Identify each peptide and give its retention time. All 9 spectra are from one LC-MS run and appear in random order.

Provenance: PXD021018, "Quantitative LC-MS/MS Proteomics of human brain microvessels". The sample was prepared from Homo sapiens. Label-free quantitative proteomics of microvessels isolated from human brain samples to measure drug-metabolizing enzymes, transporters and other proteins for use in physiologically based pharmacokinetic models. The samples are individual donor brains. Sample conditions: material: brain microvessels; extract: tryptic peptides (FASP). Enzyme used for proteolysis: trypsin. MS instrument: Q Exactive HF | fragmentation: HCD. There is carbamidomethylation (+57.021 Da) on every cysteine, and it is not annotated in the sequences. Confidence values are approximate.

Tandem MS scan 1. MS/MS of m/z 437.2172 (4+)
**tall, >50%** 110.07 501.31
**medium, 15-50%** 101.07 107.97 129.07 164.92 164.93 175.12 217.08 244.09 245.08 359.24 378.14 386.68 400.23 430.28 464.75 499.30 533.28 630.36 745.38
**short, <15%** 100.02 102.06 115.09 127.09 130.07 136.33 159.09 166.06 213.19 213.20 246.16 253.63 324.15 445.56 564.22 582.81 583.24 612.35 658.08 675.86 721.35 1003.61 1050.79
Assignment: EEHWVHESGRPVQR
Est. probability: 99%
Annotation:
  110.07 immonium H
  464.75 y8 2+
  175.12 y1
  400.23 y7 2+
  101.07 immonium Q
  378.14 b3-H2O
  499.30 y4
  533.28 y9 2+
  102.06 a1
  582.81 y10 2+
  159.09 immonium W
  564.22 b4-H2O
  675.86 y11 2+
RT (min): 15.2

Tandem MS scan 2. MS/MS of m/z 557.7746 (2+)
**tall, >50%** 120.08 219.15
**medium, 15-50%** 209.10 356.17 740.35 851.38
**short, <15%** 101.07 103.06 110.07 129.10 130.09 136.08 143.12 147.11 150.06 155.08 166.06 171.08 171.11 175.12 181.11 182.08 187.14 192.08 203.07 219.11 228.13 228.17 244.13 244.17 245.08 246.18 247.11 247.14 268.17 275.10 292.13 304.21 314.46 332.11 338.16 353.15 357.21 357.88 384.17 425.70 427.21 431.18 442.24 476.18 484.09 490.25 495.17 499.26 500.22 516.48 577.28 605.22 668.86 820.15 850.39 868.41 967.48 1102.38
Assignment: FVQYSDEVK
Est. probability: 99%
Annotation:
  120.08 immonium F
  219.15 a2
  740.35 y6
  851.38 y7-NH3
  136.08 immonium Y
  147.11 y1
  101.07 immonium Q
  129.10 y1-H2O
  246.18 y2
  425.70 y7-H2O 2+
  577.28 y5
  332.11 int. SDE
  247.14 b2
  850.39 y7-H2O
  868.41 y7
  228.13 int. VQ
  245.08 int. DE
  495.17 int. YSDE
  357.21 y3-H2O
  490.25 y4
  203.07 int. SD
  967.48 y8
  228.17 y2-H2O
  431.18 int. SDEV
  292.13 int. QY
  130.09 y1-NH3
RT (min): 29.6

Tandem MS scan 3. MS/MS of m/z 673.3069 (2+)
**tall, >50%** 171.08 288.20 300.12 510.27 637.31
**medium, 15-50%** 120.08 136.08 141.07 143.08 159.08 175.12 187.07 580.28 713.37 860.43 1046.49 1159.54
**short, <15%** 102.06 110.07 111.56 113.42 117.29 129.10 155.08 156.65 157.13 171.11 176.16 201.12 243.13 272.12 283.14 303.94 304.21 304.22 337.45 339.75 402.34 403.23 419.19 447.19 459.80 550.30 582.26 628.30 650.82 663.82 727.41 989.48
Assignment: GEP[Oxidation]GEFYFDLR
Est. probability: 90%
Annotation:
  288.20 y2
  300.12 b3
  171.08 int. P[Oxidation]G
  120.08 immonium F
  860.43 y6
  175.12 y1
  713.37 y5
  159.08 a2
  1159.54 y9
  1046.49 y8
  187.07 b2
  136.08 immonium Y
  143.08 int. P[Oxidation]G-CO
  580.28 y9 2+
  447.19 int. P[Oxidation]GEF
  550.30 y4
  102.06 immonium E
  272.12 a3
  989.48 y7
  403.23 y3
RT (min): 117.2

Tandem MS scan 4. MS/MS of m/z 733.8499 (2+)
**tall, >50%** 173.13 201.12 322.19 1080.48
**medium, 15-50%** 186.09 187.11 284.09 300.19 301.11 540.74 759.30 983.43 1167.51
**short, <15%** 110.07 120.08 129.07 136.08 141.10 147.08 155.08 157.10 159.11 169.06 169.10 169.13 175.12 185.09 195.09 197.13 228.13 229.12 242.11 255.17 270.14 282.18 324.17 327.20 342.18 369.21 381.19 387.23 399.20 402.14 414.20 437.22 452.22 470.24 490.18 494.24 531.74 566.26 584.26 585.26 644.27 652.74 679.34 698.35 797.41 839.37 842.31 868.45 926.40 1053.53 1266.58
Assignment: SLVSPGSCLEDFR
Est. probability: 99%
Annotation:
  201.12 b2
  322.19 y2
  173.13 a2
  1080.48 y9
  540.74 y9 2+
  1167.51 y10
  983.43 y8
  187.11 int. VS
  300.19 b3
  926.40 y7
  175.12 y1
  169.10 int. VS-H2O
  155.08 int. PG
  679.34 y5
  839.37 y6
  584.26 y10 2+
  387.23 b4
  120.08 immonium F
  157.10 int. SP-CO
  437.22 y3
  185.09 int. SP
  566.26 y4
  242.11 int. SPG
  1266.58 y11
  159.11 int. VS-CO
  369.21 b4-H2O
  531.74 y9-H2O 2+
  282.18 b3-H2O
  402.14 int. PGSC
  644.27 int. PGSCLE
RT (min): 101.3

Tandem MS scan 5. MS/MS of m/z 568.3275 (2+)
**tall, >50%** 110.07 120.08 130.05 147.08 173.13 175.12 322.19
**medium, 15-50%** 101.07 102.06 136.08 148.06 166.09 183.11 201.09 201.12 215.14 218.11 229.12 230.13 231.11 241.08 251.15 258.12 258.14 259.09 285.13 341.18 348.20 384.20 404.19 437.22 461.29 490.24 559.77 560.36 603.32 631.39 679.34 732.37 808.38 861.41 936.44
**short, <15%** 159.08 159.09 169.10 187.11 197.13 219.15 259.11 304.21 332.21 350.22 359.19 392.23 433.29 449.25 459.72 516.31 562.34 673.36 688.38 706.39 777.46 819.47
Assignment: SGLTPLHLVAQ
Est. probability: 98%
Annotation:
  110.07 immonium H
  147.08 y1
  130.05 y1-NH3
  218.11 y2
  101.07 immonium Q
  258.14 b3
  348.20 int. PLH
  461.29 int. PLHL
  560.36 int. PLHLV
  201.09 y2-NH3
  341.18 b4-H2O
  631.39 int. PLHLVA
  359.19 b4
  688.38 b7-H2O
  706.39 b7
  777.46 y7
  350.22 int. HLV
  449.25 int. TPLH
  819.47 b8
RT (min): 82.4

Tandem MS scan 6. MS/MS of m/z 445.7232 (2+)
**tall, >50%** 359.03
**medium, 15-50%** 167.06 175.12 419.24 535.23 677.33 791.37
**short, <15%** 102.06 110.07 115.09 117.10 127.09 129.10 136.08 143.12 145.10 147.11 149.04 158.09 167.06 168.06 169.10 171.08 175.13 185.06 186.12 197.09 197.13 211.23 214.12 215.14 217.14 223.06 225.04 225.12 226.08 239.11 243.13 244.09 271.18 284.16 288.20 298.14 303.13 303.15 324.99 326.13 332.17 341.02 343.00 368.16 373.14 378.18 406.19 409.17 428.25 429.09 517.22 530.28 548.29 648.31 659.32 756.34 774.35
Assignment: VNEEMIR
Est. probability: 99%
Annotation:
  791.37 y6
  677.33 y5
  175.12 y1
  419.24 y3
  548.29 y4
  774.35 y6-NH3
  214.12 b2
  197.09 b2-NH3
  288.20 y2
  271.18 y2-NH3
  158.09 y1-NH3
  102.06 immonium E
  186.12 a2
  373.14 int. NEE
  659.32 y5-H2O
  326.13 b3-NH3
  530.28 y4-H2O
RT (min): 19.7

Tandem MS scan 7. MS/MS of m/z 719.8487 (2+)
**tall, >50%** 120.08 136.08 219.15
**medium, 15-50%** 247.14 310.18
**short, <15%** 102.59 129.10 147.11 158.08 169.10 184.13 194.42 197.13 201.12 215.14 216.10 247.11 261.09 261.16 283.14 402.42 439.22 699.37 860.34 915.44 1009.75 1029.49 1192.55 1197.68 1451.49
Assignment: VFYNTDLFEYK
Est. probability: 99%
Annotation:
  120.08 immonium F
  219.15 a2
  136.08 immonium Y
  310.18 y2
  247.14 b2
  129.10 y1-H2O
  1192.55 y9
  915.44 y7
  439.22 y3
  699.37 y5
  147.11 y1
  1029.49 y8
  216.10 int. NT
RT (min): 129.9

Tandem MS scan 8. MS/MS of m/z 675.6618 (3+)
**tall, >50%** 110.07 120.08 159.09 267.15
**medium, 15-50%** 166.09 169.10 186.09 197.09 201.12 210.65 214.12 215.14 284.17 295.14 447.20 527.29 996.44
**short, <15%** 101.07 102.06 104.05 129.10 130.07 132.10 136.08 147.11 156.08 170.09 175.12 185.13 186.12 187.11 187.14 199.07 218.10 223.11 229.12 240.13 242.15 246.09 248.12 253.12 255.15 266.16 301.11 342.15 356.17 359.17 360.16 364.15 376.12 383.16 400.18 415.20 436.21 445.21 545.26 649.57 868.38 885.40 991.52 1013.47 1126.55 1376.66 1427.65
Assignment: VNADVVDWIQQDDGSVHK
Est. probability: 99%
Annotation:
  110.07 immonium H
  159.09 immonium W
  267.15 b3-H2O
  214.12 b2
  996.44 y9-NH3
  284.17 y2
  527.29 y5
  197.09 b2-NH3
  301.11 int. NAD
  147.11 y1
  400.18 b4
  383.16 b4-NH3
  1013.47 y9
  129.10 y1-H2O
  101.07 immonium Q
  868.38 y8-NH3
  186.12 a2
  1126.55 y10
  1427.65 y12
  415.20 int. DWI
  885.40 y8
  255.15 y5-H2O 2+
  266.16 y2-H2O
RT (min): 112.2

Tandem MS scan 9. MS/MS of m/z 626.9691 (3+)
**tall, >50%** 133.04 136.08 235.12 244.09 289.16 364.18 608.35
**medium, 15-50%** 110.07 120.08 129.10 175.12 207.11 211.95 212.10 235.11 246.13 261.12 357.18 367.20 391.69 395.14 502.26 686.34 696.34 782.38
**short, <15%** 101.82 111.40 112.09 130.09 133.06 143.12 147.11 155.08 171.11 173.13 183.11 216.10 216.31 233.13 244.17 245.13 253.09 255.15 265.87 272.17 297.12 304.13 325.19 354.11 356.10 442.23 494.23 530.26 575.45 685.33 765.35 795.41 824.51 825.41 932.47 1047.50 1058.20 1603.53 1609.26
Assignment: YACLPNLDHVGHPTER
Est. probability: 99%
Annotation:
  136.08 immonium Y
  133.04 immonium C(cam)
  686.34 y12 2+
  207.11 a2
  395.14 b3
  696.34 y6
  110.07 immonium H
  175.12 y1
  502.26 y4
  235.11 b2
  932.47 y8
  795.41 y7
  1047.50 y9
  325.19 int. LPN
  112.09 immonium R-NH3
RT (min): 48.2